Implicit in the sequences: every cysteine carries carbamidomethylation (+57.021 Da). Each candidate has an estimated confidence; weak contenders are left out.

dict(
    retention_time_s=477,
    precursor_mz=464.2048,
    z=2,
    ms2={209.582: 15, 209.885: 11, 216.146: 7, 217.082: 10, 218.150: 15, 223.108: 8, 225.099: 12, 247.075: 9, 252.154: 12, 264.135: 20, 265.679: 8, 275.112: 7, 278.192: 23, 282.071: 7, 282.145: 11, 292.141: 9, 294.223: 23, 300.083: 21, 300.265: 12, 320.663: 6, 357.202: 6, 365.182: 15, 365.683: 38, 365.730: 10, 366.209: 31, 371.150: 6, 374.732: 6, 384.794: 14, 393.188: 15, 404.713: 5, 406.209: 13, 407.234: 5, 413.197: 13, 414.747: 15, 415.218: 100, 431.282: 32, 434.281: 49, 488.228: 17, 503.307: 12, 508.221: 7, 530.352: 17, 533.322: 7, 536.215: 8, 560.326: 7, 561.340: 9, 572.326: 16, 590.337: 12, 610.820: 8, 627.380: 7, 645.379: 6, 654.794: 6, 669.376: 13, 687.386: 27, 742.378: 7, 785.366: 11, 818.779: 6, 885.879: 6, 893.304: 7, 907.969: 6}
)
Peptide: S[Phospho]DDVHLR[Label:13C(6)] - secure
Elemental formula: C28[13C]6H57N12O16P; Monoisotopic mass: 926.3954 Da; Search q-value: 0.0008; Protein match: Lysine-specific demethylase 2B (KDM2B, Q8NHM5); Taxon: Homo sapiens; Precursor neutral mass: 926.395 Da
Assigned peaks:
415.218: parent-H3PO4^2
431.282: y3
294.223: y2
300.083: b3-H3PO4
530.352: y4
265.679: y4^2
536.215: b5-H3PO4
645.379: y5

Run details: Material from Homo sapiens was analysed. Digestion was done with trypsin. Which instrument and fragmentation? Q Exactive HF-X and HCD.